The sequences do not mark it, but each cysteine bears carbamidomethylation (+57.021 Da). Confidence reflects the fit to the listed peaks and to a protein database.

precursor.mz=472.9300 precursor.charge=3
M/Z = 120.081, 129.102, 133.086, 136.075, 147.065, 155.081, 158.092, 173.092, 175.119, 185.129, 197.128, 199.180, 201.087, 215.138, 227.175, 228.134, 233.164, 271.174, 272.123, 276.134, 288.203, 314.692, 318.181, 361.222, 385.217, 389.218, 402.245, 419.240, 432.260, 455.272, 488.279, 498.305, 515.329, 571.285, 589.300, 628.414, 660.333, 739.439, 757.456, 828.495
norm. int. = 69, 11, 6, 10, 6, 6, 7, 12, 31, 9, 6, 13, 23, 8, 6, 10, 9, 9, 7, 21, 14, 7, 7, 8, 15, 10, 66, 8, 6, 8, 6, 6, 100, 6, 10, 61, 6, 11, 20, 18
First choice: AGFLAEAELLNLR
Match confidence: very high, 99%
Modifications: none
Theoretical neutral mass: 1415.7773 Da
Bonds covered: 9 of 12
Source protein: Transketolase (TKT, P29401)
Precursor neutral mass: 1415.768 Da
Order not shown by the fragments: A1-F3, A5-E6
Ion assignments:
- 515.329: y4
- 120.081: F immonium
- 402.245: y3
- 628.414: y5
- 175.119: y1
- 201.087: int AE
- 276.134: b3
- 757.456: y6
- 828.495: y7
- 385.217: y3-NH3
- 288.203: y2
- 199.180: int LL-CO
- 173.092: int AE-CO
- 739.439: y6-H2O
- 589.300: b6
- 228.134: int LN
- 389.218: b4
- 271.174: y2-NH3
- 185.129: int LA
- 361.222: a4
- 158.092: y1-NH3
- 272.123: int AEA
- 318.181: int GFL
- 227.175: int LL
- 571.285: b6-H2O
- 660.333: b7
- 498.305: y4-NH3

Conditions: Source organism: Homo sapiens. The sample: run type: fraction series; strain: HEK293; material: cells; dose: 250 µg peptide; fraction: 03. Fragmented by HCD.